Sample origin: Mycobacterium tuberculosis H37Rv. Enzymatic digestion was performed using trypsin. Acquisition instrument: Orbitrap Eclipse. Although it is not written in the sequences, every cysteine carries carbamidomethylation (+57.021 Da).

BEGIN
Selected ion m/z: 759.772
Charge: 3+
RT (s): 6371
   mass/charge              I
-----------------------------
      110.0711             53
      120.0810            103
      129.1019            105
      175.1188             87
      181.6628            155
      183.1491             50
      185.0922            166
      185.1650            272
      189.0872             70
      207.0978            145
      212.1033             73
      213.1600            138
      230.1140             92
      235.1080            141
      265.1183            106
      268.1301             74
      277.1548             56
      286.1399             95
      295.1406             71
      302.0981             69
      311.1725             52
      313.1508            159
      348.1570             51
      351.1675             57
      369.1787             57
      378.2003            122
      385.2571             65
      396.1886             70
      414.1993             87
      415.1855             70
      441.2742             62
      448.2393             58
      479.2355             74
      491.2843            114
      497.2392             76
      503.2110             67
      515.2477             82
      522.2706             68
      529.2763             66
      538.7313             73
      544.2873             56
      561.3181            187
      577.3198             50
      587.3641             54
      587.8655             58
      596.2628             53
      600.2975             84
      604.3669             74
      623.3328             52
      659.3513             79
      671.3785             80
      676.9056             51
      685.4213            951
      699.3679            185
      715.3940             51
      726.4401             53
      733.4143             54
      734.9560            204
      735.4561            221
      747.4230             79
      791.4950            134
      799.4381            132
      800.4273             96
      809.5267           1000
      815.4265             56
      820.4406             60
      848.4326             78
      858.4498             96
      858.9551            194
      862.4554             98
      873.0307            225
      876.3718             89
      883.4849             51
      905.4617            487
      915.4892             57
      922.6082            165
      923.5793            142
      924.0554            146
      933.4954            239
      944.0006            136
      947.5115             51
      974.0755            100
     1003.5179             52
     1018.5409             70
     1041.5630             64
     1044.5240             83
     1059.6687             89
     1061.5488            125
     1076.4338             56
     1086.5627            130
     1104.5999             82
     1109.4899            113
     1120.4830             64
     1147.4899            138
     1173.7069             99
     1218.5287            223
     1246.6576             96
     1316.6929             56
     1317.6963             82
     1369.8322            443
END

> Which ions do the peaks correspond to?
175.1188: y1 | 385.2571: y3 | 809.5267: y7 | 922.6082: y8 | 1059.6687: y9 | 1173.7069: y10 | 587.3641: y10^2+ | 1369.8322: y12 | 685.4213: y12^2+ | 734.9560: y13^2+ | 791.4950: y14^2+ | 873.0307: y15^2+ | 974.0755: y17^2+ | 230.1140: b3 | 1104.5999: b11 | 676.9056: y12-17^2+ | 726.4401: y13-17^2+ | 212.1033: b3-18 | 313.1508: b4-18 | 414.1993: b5-18 | 515.2477: b6-18 | 311.1725: int. PVN | 378.2003: int. TYL | 561.3181: int. PVNHL | 110.0711: Imm-H | 587.8655: y10^2+ iso1 | 735.4561: y13^2+ iso1

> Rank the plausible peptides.
GATTTTYLVPVNHLPLTLPLR
Reliability: 99%
Lower-ranked matches: none found
Apparently also in the isolation window: LPPQYTVFGTIQADGLTTLDK, charge 3, m/z 760.07; its peaks: 577.3198: y5 | 747.4230: y7 | 799.4381: b7 | 862.4554: y8 | 933.4954: y9 | 1061.5488: y10